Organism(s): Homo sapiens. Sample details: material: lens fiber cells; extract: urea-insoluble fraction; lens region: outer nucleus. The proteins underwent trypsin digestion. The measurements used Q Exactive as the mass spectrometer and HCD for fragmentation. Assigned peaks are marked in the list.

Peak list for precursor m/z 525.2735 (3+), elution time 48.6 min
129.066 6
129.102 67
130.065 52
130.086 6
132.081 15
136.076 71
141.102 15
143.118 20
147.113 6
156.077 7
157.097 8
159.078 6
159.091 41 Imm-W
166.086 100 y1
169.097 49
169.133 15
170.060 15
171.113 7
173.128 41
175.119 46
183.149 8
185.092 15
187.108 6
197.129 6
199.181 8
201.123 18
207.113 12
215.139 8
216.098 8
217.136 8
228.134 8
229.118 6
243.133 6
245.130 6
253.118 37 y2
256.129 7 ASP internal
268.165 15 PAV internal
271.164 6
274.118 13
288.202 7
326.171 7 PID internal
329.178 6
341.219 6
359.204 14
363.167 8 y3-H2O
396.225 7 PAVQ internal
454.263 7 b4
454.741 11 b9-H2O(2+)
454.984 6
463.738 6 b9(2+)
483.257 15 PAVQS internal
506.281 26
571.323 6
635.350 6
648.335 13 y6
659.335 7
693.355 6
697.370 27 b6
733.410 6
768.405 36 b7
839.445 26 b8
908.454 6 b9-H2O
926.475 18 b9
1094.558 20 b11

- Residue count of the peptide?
  15 residues long.

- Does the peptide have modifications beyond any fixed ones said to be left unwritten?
  None.

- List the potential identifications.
  KPIDWGAASPAVQSF
Estimated probability: 99%
Not ruled out: none

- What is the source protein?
  Gamma-crystallin S (CRYGS, P22914), residues 159 to 173.

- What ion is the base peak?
  Ion: y1. m/z: 166.086. Corresponds to the last residue (F), charge 1+.

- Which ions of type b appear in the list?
  b4, b6, b7, b8, b9 and b11.

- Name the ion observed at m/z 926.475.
  The peak at m/z 926.475 is assigned to b9, which represents the first 9 residues (KPIDWGAAS), charge 1+.